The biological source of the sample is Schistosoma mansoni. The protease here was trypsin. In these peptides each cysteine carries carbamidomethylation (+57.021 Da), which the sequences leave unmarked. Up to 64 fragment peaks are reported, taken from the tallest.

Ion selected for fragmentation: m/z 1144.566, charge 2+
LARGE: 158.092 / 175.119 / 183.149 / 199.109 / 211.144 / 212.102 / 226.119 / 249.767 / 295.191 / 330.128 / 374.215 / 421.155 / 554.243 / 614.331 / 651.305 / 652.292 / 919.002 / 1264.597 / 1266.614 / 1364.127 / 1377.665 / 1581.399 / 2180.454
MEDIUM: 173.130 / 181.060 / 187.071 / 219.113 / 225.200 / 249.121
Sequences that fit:
- (-17.03)-QIVDDPLFLMLYNELYYR, probability 0.90
Theoretical neutral mass: 2287.1235 Da
Intensity explained: 39%
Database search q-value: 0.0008
Protein match: Eukaryotic translation initiation factor 3 subunit L (A0A5K4FC02)
Position in protein: 64-81
Species: Schistosoma mansoni
Precursor neutral mass: 2287.117 Da
Matched peaks: [(158.09, "y1-NH3"), (175.12, "y1"), (330.13, "int. VDD"), (554.24, "b5"), (614.33, "y4"), (651.31, "b6"), (1264.60, "y9"), (1377.67, "y10")]